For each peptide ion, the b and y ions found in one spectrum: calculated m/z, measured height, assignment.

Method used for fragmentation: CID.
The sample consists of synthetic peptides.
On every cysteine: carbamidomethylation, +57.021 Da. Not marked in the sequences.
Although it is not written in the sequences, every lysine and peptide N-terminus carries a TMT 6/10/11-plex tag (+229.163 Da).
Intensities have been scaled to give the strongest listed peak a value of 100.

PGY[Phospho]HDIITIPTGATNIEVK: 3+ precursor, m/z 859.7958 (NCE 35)
* 1258.720:100 [y10]
* 629.864:82 [y10++]
* 604.387:41 [y3]
* 831.514:41 [y5]
* 376.276:37 [y1]
* 987.500:33 [b16++]
* 1101.556:28 [b18++]
* 1319.660:27 [b9]
* 553.268:25 [b7++]
* 496.726:23 [b6++]
* 603.792:19 [b8++]
* 823.413:19 [b13++]
* 1052.022:19 [b17++]
* 736.930:18 [y12++]
* 793.472:17 [y13++]
* 932.561:17 [y6]
* 717.471:14 [y4]
* 686.406:12 [y11++]
* 708.860:12 [b10++]
* 1105.528:12 [b7]
* 475.344:11 [y2]
* 660.334:11 [b9++]
* 764.333:11 [b4]
* 787.895:11 [b12++]
* 1161.668:10 [y9]
* 1003.599:9 [y7]
* 1060.620:9 [y8]
* 759.384:8 [b11++]
* 930.958:8 [b15++]
* 992.444:8 [b6]
* 440.184:7 [b5++]
* 627.274:7 [b3]
* 850.014:7 [y14++]
* 1097.572:6 [y17++]
* 879.360:5 [b5]
* 416.260:4 [y5++]
* 873.937:4 [b14++]
* 907.527:4 [y15++]
* 976.057:4 [y16++]
* 1126.082:4 [y18++]
* 1472.852:4 [y12]
* 502.303:3 [y7++]
* 530.814:3 [y8++]
* 1206.576:3 [b8]
* 327.223:2 [b1]
* 359.239:2 [y4++]
* 466.784:2 [y6++]
* 384.244:1 [b2]
* 1517.760:1 [b11]

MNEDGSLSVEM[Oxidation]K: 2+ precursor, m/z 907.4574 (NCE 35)
* 719.323:100 [b4]
* 1095.592:55 [y8]
* 376.276:27 [y1]
* 604.296:18 [b3]
* 863.377:18 [b6]
* 1291.604:18 [b10]
* 1438.639:18 [b11]
* 838.454:9 [y5]
* 1162.561:9 [b9]

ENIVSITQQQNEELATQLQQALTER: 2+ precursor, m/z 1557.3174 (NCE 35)
* 1258.675:100 [y11]
* 1371.759:100 [y12]
* 1187.638:99 [y10]
* 685.408:92 [b4]
* 772.440:71 [b5]
* 1743.887:70 [y15]
* 1500.802:59 [y13]
* 885.524:56 [b6]
* 1742.876:56 [b13]
* 1855.960:54 [b14]
* 958.532:51 [y8]
* 1086.590:48 [y9]
* 1242.689:47 [b9]
* 586.340:46 [b3]
* 986.572:36 [b7]
* 1114.631:36 [b8]
* 1613.833:36 [b12]
* 1629.844:36 [y14]
* 1370.748:35 [b10]
* 1484.791:34 [b11]
* 1926.997:34 [b15]
* 845.448:30 [y7]
* 1871.946:26 [y16]
* 473.256:25 [b2]
* 2000.004:23 [y17]
* 686.383:20 [y12++]
* 717.389:16 [y6]
* 589.330:14 [y5]
* 1115.059:12 [y19++]
* 1215.117:12 [y21++]
* 1264.651:12 [y22++]
* 1171.601:10 [y20++]
* 518.293:9 [y4]
* 1378.215:4 [y24++]
* 936.477:2 [y16++]
* 1064.535:2 [y18++]
* 1321.193:2 [y23++]
* 750.904:1 [y13++]
* 815.426:1 [y14++]

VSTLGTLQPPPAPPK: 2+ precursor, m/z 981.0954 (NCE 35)
* 932.577:100 [y7]
* 1029.614:99 [b8]
* 570.381:29 [y3]
* 901.556:15 [b7]
* 1391.810:12 [b12]
* 835.524:11 [y6]
* 376.276:10 [y1]
* 788.472:8 [b6]
* 738.471:7 [y5]
* 630.402:4 [b4]
* 1126.667:4 [b9]
* 473.328:3 [y2]
* 687.424:3 [b5]
* 1060.635:3 [y8]
* 1331.788:3 [y11]
* 517.318:2 [b3]
* 1173.719:2 [y9]
* 416.271:1 [b2]
* 641.418:1 [y4]

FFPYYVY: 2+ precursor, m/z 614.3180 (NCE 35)
* 524.307:100 [b2]
* 947.486:10 [b5]
* 607.276:8 [y4]
* 281.150:4 [y2]
* 182.081:2 [y1]
* 784.423:2 [b4]
* 1046.555:2 [b6]
* 444.213:1 [y3]
* 704.329:1 [y5]

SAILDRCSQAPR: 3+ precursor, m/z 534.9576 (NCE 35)
* 437.719:100 [y7++]
* 666.351:68 [b10++]
* 729.434:65 [b5]
* 630.832:59 [b9++]
* 714.877:37 [b11++]
* 501.323:36 [b3]
* 718.330:27 [y6]
* 614.407:22 [b4]
* 558.299:20 [y5]
* 643.835:20 [y11++]
* 443.271:15 [b6++]
* 272.172:12 [y2]
* 388.239:11 [b2]
* 343.209:9 [y3]
* 471.267:9 [y4]
* 523.287:9 [b7++]
* 175.119:7 [y1]
* 608.317:6 [y10++]
* 317.202:5 [b1]
* 359.669:5 [y6++]
* 566.803:5 [b8++]
* 495.233:3 [y8++]
* 551.775:3 [y9++]

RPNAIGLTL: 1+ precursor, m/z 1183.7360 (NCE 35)
* 1052.641:100 [b8]
* 386.271:79 [b1]
* 798.472:75 [y8]
* 951.594:60 [b7]
* 597.367:42 [b3]
* 781.488:40 [b5]
* 668.404:37 [b4]
* 838.510:33 [b6]
* 483.324:7 [b2]
* 516.339:4 [y5]

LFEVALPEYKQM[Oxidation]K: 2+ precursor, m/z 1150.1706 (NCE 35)
* 902.555:100 [b6]
* 1397.786:99 [y7]
* 789.471:70 [b5]
* 718.434:31 [b4]
* 619.365:27 [b3]
* 1510.870:18 [y8]
* 1581.907:18 [y9]
* 1128.650:11 [b8]
* 1680.976:7 [y10]
* 490.323:6 [b2]
* 979.047:6 [y12++]
* 1171.691:6 [y5]
* 1648.971:5 [b10]
* 343.254:4 [b1]
* 699.397:4 [y7++]
* 755.939:4 [y8++]
* 840.992:4 [y10++]
* 1008.628:4 [y4]
* 1777.030:4 [b11]
* 376.276:3 [y1]
* 791.457:3 [y9++]
* 889.019:3 [b11++]
* 962.536:3 [b12++]
* 1291.714:3 [b9]
* 1810.018:3 [y11]
* 1924.065:3 [b12]
* 1957.087:3 [y12]
* 523.311:2 [y2]
* 651.370:2 [y3]
* 999.608:2 [b7]
* 1300.734:2 [y6]
* 905.513:1 [y11++]

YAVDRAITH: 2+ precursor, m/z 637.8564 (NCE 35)
* 560.322:100 [b8++]
* 678.366:86 [b4]
* 597.347:71 [y5]
* 509.798:43 [b7++]
* 1119.636:36 [b8]
* 563.339:29 [b3]
* 882.479:21 [y8]
* 257.124:14 [y2]
* 393.234:14 [b1]
* 417.737:14 [b5++]
* 464.271:14 [b2]
* 1018.588:14 [b7]
* 453.256:7 [b6++]
* 811.442:7 [y7]